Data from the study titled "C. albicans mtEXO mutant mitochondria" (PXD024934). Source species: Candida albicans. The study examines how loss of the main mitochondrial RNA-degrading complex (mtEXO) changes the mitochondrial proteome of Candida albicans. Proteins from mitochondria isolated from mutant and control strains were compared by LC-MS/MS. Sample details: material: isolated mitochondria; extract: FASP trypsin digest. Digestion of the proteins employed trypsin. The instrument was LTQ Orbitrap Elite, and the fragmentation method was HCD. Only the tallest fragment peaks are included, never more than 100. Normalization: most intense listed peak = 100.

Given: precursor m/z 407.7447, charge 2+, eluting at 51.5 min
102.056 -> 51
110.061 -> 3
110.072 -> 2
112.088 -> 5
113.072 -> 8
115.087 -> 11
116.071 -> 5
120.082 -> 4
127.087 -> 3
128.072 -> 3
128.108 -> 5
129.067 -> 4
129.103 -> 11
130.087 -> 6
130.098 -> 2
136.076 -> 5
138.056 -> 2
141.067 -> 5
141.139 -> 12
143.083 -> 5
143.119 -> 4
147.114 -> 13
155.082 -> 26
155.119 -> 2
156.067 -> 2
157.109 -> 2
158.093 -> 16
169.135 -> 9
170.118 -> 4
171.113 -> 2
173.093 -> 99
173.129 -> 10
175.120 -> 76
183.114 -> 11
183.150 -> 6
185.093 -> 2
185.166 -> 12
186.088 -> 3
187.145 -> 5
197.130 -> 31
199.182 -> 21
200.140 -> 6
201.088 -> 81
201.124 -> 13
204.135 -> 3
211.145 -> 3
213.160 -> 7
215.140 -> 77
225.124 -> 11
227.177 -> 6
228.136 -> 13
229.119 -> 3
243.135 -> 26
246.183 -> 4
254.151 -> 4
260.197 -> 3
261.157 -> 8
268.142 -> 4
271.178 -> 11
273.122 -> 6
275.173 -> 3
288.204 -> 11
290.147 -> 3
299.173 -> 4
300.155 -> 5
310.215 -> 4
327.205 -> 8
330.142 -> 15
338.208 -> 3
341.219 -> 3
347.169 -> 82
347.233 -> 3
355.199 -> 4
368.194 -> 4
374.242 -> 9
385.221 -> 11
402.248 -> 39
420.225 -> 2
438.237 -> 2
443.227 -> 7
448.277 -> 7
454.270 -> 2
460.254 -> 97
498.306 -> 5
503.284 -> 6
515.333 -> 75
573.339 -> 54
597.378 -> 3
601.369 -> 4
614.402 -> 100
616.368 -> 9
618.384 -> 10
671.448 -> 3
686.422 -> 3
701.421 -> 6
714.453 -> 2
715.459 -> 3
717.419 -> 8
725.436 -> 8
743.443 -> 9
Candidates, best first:
* AEVLNLR: 0.99
PTMs: none
Error: +4.9 ppm
Intensity explained: 43%
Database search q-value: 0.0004
Protein's organism: Candida albicans
Precursor neutral mass: 813.475 Da
Peak identities:
- Imm-E, 102.056
- Imm-R-NH3, 112.088
- y1-H2O, 157.109
- y1-NH3, 158.093
- a2, 173.093
- y1, 175.120
- b2, 201.088
- y2-NH3, 271.178
- y2, 288.204
- b3, 300.155
- internal-VLN, 327.205
- internal-LNL, 341.219
- y3-NH3, 385.221
- y3, 402.248
- y4-NH3, 498.306
- y4, 515.333
- y5-NH3, 597.378
- y5, 614.402
- y6-H2O, 725.436
- y6, 743.443